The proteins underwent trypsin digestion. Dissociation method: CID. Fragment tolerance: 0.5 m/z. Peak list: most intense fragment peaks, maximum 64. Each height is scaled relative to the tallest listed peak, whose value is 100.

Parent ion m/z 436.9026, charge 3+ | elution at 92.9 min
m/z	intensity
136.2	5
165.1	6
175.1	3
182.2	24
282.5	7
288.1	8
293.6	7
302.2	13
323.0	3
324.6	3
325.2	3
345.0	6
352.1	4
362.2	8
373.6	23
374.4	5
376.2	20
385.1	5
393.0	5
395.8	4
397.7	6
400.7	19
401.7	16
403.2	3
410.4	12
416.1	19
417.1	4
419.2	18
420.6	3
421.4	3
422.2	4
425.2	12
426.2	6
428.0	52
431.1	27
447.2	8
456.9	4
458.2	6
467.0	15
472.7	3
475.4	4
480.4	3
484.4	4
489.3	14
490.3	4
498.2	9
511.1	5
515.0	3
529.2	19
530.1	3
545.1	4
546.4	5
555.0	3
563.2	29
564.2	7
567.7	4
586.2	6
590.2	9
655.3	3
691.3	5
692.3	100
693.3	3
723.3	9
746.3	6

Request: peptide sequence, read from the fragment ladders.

Given a precursor m/z of 436.9026 and a charge of 3+, the neutral mass equals 1307.686 Da.

y ladder from the C-terminus, baseline water + proton = 19.018:
y1 175.1: +156.1 = R
y2 288.1: +113.0 = L/I
y3 416.1: +128.0 = Q
y4 563.2: +147.1 = F
y5 723.3: +160.1 = C(+57.02)
From: last y ion; to: whole peptide (MH+); difference: 585.4 = an unresolved gap

Stepping through the b ions from the N-terminus, beginning from a proton (1.007):
b2 458.2: +457.2 = a gap (could be D + L/I, or E + V, or M + P, or N + N, after taking off the terminal +229.16, in either order)
b3 586.2: +128.0 = Q
b4 746.3: +160.1 = C(+57.02)

These singly charged ions give only part of the sequence: {457.2}QC(cam)FQLR. L = Leu or Ile.

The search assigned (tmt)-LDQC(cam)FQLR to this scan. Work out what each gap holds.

(tmt)-LD accounts for the 457.2 gap (calc. 457.274).
Peptide mass: 1307.686 Da (calculated).

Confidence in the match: very strong, 99%
Explained peaks: 175.1 is y1 | 288.1 is y2 | 362.2 is y5(2+) | 373.6 is b4(2+) | 416.1 is y3 | 417.1 is y3 isotope | 431.1 is precursor-H2O(3+) | 458.2 is b2 | 563.2 is y4 | 564.2 is y4 isotope | 586.2 is b3 | 723.3 is y5 | 746.3 is b4